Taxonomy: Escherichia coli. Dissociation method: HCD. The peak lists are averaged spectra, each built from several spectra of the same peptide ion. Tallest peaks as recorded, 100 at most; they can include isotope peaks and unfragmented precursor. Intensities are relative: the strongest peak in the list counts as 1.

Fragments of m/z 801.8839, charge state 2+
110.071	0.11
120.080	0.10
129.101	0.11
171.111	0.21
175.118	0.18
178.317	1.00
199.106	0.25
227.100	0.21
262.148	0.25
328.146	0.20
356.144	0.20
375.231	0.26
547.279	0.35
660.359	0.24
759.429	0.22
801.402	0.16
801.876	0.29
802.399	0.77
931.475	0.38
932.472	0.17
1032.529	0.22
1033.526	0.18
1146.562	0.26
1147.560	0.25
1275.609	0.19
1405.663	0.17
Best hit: TPEENTGDVIGDLSR
Conf.: firm
Bond coverage: 11 of 14
Protein: Elongation factor G (fusA, P0A6M8)
Protein positions: 623-637
Order taken from the database: T1-P2, G7-D8, G11-D12
Annotation: y9 931.475, y5 547.279, parent^2+ 801.876, y11 1146.562, y3 375.231, y2 262.148, b2 199.106, y11 M+1 1147.560, y6 660.359, y7 759.429, y10 1032.529, a2 171.111, int. PE 227.100, int. PEE 356.144, b3 328.146, y12 1275.609, y10 M+1 1033.526, y1 175.118, y9 M+1 932.472